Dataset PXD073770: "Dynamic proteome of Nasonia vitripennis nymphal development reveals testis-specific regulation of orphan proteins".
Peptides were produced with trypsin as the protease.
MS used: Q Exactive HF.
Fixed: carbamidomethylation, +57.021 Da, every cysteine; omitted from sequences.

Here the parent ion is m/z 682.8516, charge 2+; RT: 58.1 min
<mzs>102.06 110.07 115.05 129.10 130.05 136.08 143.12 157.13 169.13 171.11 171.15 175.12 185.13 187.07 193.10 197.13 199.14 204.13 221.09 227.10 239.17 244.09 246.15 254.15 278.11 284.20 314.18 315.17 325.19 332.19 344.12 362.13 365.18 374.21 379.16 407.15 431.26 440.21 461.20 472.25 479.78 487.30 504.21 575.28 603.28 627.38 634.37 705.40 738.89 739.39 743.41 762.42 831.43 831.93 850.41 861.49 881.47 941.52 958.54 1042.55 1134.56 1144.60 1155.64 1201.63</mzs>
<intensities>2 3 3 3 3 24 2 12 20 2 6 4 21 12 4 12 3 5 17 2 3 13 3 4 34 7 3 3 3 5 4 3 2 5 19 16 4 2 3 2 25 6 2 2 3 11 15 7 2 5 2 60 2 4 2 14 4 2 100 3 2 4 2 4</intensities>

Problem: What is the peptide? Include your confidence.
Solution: YGGEPVGAFIQAR (confident)

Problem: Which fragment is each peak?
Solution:
- imm. E, 102.06
- internal GG, 115.05
- imm. Y, 136.08
- internal PV-CO, 169.13
- y1+, 175.12
- internal GE, 187.07
- a2+, 193.10
- internal PV, 197.13
- b2+, 221.09
- internal EP, 227.10
- internal GGE, 244.09
- y2+, 246.15
- internal PVG, 254.15
- b3+, 278.11
- internal PVGA, 325.19
- y3+, 374.21
- a4+, 379.16
- b4+, 407.15
- internal PVGAF, 472.25
- y9++, 479.78
- y4+, 487.30
- b5+, 504.21
- a6+, 575.28
- b6+, 603.28
- y5+, 634.37
- y6+, 705.40
- y7+, 762.42
- y8+, 861.49
- y9-NH3+, 941.52
- y9+, 958.54
- y11+, 1144.60
- y12+, 1201.63
Probable second peptide in the scan: LAVVANPSHLEAVDPVVQGK (3+), giving b2+ 185.13, y2+ 204.13, b3+ 284.20, y3+ 332.19, y4+ 431.26, y6+ 627.38